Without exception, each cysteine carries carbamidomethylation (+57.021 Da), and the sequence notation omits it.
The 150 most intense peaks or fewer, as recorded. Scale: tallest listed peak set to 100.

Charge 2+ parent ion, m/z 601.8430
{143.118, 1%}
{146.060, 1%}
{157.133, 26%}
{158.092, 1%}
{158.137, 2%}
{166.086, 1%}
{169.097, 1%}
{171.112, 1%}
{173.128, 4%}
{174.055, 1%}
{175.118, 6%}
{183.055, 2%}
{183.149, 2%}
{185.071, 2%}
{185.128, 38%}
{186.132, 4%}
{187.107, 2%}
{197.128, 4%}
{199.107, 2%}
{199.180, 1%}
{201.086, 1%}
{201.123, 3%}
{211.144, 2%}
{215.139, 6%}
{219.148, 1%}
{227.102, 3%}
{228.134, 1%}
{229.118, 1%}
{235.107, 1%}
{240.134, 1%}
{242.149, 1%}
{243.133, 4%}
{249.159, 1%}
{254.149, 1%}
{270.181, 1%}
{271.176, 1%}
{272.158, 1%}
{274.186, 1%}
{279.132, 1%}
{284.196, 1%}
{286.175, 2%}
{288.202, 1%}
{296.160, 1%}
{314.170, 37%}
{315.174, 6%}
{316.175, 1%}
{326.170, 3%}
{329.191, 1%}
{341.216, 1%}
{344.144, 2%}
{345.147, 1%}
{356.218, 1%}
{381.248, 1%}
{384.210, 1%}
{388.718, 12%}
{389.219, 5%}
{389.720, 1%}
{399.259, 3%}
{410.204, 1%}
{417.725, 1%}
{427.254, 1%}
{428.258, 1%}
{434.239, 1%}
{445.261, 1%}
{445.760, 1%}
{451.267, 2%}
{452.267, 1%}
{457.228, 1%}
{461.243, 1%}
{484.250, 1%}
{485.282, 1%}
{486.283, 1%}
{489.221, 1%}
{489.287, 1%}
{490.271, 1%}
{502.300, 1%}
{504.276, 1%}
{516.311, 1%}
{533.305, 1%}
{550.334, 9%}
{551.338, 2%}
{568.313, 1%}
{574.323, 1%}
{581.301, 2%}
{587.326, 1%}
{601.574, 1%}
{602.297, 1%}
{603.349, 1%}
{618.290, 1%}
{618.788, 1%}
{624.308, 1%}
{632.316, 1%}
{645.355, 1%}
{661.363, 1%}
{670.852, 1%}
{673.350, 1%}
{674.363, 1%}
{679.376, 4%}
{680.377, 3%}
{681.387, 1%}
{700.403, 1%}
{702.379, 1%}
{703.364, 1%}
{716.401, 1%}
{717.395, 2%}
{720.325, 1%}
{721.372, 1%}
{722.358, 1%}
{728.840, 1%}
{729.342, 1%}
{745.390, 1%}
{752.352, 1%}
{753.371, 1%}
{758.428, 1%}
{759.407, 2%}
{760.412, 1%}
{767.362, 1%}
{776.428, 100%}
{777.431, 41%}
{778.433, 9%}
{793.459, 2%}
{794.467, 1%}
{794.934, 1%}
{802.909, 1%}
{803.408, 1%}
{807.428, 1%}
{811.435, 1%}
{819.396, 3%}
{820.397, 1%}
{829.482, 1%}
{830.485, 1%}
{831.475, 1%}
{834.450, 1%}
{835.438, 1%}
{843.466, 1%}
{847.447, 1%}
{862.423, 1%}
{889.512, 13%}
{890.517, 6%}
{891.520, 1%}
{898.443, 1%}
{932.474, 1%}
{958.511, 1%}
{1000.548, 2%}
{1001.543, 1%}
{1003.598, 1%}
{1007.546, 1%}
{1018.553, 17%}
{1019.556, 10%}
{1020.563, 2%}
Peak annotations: 175.118 y1, 288.202 y2, 451.267 y3, 550.334 y4, 679.376 y5, 776.428 y6, 388.718 y6(2+), 889.512 y7, 445.261 y7(2+), 1018.553 y8, 185.128 b2, 314.170 b3, 427.254 b4, 158.092 y1-NH3, 271.176 y2-NH3, 434.239 y3-NH3, 533.305 y4-NH3, 661.363 y5-H2O, 759.407 y6-NH3, 1000.548 y8-H2O, 296.160 b3-H2O, 157.133 a2, 286.175 a3, 399.259 a4, 183.149 internal IP-CO, 199.107 internal PE-CO, 201.123 internal EV-CO, 211.144 internal IP, 215.139 internal LQ[Deamidated]-CO, 227.102 internal PE, 229.118 internal EV, 243.133 internal LQ[Deamidated], 326.170 internal PEV, 356.218 internal LQ[Deamidated]I, 158.137 a2 iso1, 186.132 b2 iso1, 315.174 b3 iso1, 316.175 b3 iso2, 389.219 y6(2+) iso1, 389.720 y6(2+) iso2, 428.258 b4 iso1, 445.760 y7(2+) iso1, 452.267 y3 iso1, 551.338 y4 iso1, 680.377 y5 iso1, 760.412 y6-NH3 iso1, 777.431 y6 iso1, 778.433 y6 iso2, 890.517 y7 iso1, 891.520 y7 iso2, 1001.543 y8-H2O iso1, 1019.556 y8 iso1, 1020.563 y8 iso2
Peptide matches:
1. ALQ[Deamidated]IPEVYLR: 99%
Modified residues: deamidation on Q3
Chemical formula: C56H91N13O16
Error: +0.6 ppm
Matched intensity: 83%
Bond coverage: 8 of 9
Source protein: GTPase-activating protein and VPS9 domain-containing protein 1 (GAPVD1, Q14C86)
Position in protein: 1361-1370
Protein's organism: Homo sapiens
Measured neutral mass: 1201.671 Da

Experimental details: Taxonomy: Homo sapiens. Protein amino groups acetylated, ubiquitin removed by USP2 catalytic core, freed lysine amines chemically tagged; ubiquitinated peptides isolated by COFRADIC fractionation; LC-MS/MS on Q Exactive. Recorded for this sample: run type: fraction series; strain: Jurkat; material: cell lysate; extract: ubiquitinated peptides (COFRADIC enrichment); method: Q Exactive. Digestion protease: trypsin. Fragmentation by HCD.